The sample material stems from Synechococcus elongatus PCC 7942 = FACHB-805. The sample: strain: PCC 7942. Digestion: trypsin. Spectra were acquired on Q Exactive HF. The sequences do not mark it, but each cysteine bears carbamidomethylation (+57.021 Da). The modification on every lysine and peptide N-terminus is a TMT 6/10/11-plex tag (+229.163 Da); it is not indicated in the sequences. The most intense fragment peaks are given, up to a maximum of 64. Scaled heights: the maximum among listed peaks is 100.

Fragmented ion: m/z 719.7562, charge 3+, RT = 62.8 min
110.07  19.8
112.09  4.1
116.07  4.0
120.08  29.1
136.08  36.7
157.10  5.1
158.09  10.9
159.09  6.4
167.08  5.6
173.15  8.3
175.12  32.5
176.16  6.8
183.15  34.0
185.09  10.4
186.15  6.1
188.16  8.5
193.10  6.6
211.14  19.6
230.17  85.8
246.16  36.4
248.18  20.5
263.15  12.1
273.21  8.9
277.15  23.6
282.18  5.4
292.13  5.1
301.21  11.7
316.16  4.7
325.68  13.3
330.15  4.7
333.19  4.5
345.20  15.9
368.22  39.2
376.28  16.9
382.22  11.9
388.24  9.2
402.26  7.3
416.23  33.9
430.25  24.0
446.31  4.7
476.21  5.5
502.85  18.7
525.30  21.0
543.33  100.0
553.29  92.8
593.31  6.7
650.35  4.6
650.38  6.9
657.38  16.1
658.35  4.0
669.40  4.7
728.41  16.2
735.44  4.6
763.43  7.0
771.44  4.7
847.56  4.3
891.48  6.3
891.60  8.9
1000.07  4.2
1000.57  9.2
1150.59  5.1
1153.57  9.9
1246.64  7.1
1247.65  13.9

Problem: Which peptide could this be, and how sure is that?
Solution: AEINAYFDISAKK
Reliability: 0.99

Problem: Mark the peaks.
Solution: 120.08 = Imm-F; 136.08 = Imm-Y; 230.17 = intact tag; 273.21 = a1; 301.21 = b1; 376.28 = y1; 402.26 = a2; 430.25 = b2; 446.31 = y4(2+); 502.85 = y5(2+); 657.38 = b4; 728.41 = b5; 891.48 = b6; 891.60 = y4; 1153.57 = b8
Likely also present: DAHPLFPSYQIDPIASR (3+), giving 175.12 = y1; 333.19 = y3; 416.23 = b2; 543.33 = y5; 553.29 = b3; 650.35 = b4; 658.35 = y6; 763.43 = b5; 771.44 = y7; 1246.64 = y11